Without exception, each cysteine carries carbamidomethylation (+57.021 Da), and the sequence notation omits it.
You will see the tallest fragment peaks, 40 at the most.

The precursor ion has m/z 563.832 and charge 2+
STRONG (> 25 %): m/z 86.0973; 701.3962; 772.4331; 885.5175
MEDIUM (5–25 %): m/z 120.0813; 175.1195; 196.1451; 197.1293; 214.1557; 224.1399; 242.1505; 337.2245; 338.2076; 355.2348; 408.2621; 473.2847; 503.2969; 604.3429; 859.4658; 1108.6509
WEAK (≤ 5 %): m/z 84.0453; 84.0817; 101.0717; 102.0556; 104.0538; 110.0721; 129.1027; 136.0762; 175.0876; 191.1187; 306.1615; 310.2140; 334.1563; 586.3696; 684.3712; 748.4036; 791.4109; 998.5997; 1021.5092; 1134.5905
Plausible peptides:
1. QLLAPTGSIAR (confident)
Modifications: none
Molecular formula: C49H87N15O15
Monoisotopic mass: 1125.6506 Da
Explained intensity: 73%
Bonds covered: 7 of 10
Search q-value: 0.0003
Precursor neutral mass: 1125.649 Da
Order taken from the database: G7-A10
Peak identities: 701.3962: y7; 885.5175: y9; 772.4331: y8; 86.0973: immonium L/I; 214.1557: a2; 338.2076: b3-NH3; 242.1505: b2; 224.1399: b2-H2O; 355.2348: b3; 175.1195: y1; 408.2621: b4-H2O; 503.2969: y5; 337.2245: b3-H2O; 604.3429: y6; 101.0717: a1; 84.0453: immonium Q-NH3; 684.3712: y7-NH3; 998.5997: y10

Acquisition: Species sampled: Enterobacter cloacae. Cells treated overnight with probe plus NV716 were bead-lysed, clicked to desthiobiotin-PEG3-azide and enriched on streptavidin. Proteins ran briefly into a NuPAGE gel and were trypsin digested. LC-MS/MS ran on a Q Exactive Plus with HCD, label-free quantification. Sample conditions: strain: ATCC 23355; material: cell lysate; extract: streptavidin enrichment of click-labelled proteins. Protease: trypsin. Measured on Q Exactive Plus. Processing: isotope clusters collapsed and converted to charge 1; other peaks left as measured.